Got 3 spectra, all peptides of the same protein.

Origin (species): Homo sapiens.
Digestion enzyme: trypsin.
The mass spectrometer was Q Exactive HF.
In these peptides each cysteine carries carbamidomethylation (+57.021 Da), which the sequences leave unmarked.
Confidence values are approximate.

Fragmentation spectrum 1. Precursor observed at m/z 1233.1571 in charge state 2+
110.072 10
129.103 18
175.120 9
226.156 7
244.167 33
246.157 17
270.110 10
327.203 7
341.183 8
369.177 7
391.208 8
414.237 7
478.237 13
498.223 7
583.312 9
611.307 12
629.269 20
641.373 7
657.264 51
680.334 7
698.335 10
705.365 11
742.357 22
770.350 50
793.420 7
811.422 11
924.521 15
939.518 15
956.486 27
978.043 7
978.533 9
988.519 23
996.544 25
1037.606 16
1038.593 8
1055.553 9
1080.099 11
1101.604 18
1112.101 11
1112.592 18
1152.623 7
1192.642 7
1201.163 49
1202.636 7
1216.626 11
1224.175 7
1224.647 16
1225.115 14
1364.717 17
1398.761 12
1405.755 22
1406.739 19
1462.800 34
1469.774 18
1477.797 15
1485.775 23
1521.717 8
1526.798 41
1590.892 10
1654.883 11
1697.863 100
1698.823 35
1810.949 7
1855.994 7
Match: LEGPDVSLKGPGVDLPSVNLSM[Oxidation]PK (confidence 99%)
Assignments: y2 (244.17); y3 (391.21); y4 (478.24); y6 (705.37); y9 (988.52); y10 (1101.60); y11 (1216.63); y14 (1469.77); y15 (1526.80); y16 (1654.88); y22 2+ (1112.10); b6 (611.31); b7 (698.34); b8 (811.42); b9 (939.52); b10 (996.54); b14 (1364.72); b15 (1477.80); y1-H2O (129.10); y2-H2O (226.16); y3-CH4SO (327.20); y4-CH4SO (414.24); y9-CH4SO (924.52); y10-CH4SO (1037.61); y15-CH4SO (1462.80); y16-CH4SO (1590.89); y22-CH4SO 2+ (1080.10); b7-H2O (680.33); b8-H2O (793.42); b10-H2O (978.53); a6 (583.31); precursor-CH4SO 2+ (1201.16); precursor-NH3 2+ (1224.65); internal GPD (270.11); internal GPDV (369.18)

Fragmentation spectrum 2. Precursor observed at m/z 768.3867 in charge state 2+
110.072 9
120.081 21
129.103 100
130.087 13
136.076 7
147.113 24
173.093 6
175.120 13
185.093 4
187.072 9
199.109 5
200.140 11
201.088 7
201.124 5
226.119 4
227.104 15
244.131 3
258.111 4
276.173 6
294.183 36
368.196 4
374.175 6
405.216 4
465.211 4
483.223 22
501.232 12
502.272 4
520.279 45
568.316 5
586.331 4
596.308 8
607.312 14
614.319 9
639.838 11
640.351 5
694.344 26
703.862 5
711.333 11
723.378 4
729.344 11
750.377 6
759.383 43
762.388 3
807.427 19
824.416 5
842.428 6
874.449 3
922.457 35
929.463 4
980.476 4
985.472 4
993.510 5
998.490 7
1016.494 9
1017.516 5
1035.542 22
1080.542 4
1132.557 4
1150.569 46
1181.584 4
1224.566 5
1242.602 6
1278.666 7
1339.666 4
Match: EGAKDIDISSPEFK (confidence 99%)
Assignments: y1 (147.11); y2 (294.18); y4 (520.28); y5 (607.31); y6 (694.34); y7 (807.43); y8 (922.46); y9 (1035.54); y10 (1150.57); y11 (1278.67); y11 2+ (639.84); y13 2+ (703.86); b2 (187.07); b3 (258.11); b5 (501.23); b6 (614.32); b7 (729.34); b8 (842.43); b9 (929.46); b10 (1016.49); b12 (1242.60); y1-H2O (129.10); y1-NH3 (130.09); y2-H2O (276.17); y3-H2O (405.22); y4-H2O (502.27); y10-H2O (1132.56); b4-H2O (368.20); b5-H2O (483.22); b6-H2O (596.31); b7-H2O (711.33); b8-H2O (824.42); b10-H2O (998.49); precursor-H2O 2+ (759.38); internal SP (185.09); internal PE-CO (199.11); internal AK (200.14); internal IS (201.12); internal PE (227.10); internal KD (244.13); internal PEF (374.18); imm F (120.08)

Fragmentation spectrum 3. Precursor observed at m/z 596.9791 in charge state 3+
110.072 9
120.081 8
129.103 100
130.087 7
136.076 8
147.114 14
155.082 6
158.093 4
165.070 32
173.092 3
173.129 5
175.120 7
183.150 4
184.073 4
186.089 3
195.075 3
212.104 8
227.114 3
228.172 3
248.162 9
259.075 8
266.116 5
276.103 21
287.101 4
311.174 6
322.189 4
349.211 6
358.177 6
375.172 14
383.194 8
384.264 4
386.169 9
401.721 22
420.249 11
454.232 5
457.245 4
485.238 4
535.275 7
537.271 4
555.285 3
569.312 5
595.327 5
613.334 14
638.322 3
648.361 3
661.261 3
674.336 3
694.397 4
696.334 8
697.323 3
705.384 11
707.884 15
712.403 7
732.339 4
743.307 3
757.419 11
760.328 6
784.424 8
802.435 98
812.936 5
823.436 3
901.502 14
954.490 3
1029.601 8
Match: M[Oxidation]QVGGDGVKVPGIDATTK (confidence 99%)
Assignments: y1 (147.11); y2 (248.16); y3 (349.21); y4 (420.25); y5 (535.28); y6 (648.36); y7 (705.38); y8 (802.44); y8 2+ (401.72); y9 (901.50); y10 (1029.60); y15 2+ (707.88); y16 2+ (757.42); b2 (276.10); b3 (375.17); b7 (661.26); b8 (760.33); y1-H2O (129.10); y1-NH3 (130.09); y8-H2O (784.42); y17-NH3 2+ (812.94); b2-CH4SO (212.10); b2-NH3 (259.08); b3-CH4SO (311.17); b8-CH4SO (696.33); b8-NH3 (743.31); a8 (732.34); internal PG (155.08); internal AT (173.09); internal VK (228.17); internal GGDG (287.10); internal PGID (383.19); internal GVKV (384.26); internal PGIDA (454.23)

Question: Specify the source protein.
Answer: Neuroblast differentiation-associated protein AHNAK (AHNAK, Q09666).